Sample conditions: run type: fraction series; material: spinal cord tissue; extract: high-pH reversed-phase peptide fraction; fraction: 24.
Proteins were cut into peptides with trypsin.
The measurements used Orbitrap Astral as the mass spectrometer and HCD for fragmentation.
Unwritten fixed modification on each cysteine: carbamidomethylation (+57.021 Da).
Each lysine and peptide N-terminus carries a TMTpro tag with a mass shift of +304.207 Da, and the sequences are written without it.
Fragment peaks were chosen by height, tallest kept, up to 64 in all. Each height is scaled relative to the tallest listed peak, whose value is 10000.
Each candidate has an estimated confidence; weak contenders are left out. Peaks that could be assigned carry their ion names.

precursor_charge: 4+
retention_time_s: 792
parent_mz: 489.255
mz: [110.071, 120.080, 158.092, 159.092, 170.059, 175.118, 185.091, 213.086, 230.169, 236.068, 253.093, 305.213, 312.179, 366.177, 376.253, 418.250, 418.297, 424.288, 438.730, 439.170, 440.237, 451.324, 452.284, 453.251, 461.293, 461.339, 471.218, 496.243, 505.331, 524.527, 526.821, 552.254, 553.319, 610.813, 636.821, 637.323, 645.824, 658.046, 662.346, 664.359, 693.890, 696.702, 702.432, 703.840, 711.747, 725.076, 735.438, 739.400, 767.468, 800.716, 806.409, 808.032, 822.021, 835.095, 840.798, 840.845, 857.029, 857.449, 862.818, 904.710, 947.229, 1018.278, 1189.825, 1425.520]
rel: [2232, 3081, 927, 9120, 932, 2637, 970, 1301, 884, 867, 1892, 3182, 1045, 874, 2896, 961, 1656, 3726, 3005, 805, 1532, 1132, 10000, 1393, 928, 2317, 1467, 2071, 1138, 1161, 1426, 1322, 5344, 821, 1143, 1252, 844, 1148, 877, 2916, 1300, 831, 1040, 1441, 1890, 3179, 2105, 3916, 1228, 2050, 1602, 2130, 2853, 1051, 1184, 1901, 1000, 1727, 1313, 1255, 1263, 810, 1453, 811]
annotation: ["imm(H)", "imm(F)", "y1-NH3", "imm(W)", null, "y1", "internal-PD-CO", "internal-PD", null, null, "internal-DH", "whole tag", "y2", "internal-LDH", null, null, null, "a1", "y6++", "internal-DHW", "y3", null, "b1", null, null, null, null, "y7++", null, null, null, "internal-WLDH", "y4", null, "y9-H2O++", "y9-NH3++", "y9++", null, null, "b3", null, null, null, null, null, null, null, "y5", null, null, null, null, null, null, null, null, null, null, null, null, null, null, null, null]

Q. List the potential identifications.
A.
1. FPDWLDHWLQHR, 99%

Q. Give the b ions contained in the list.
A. b1 and b3.

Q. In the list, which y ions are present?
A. y1, y2, y3, y4, y5, y6, y7 and y9.

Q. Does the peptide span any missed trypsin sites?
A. No, none.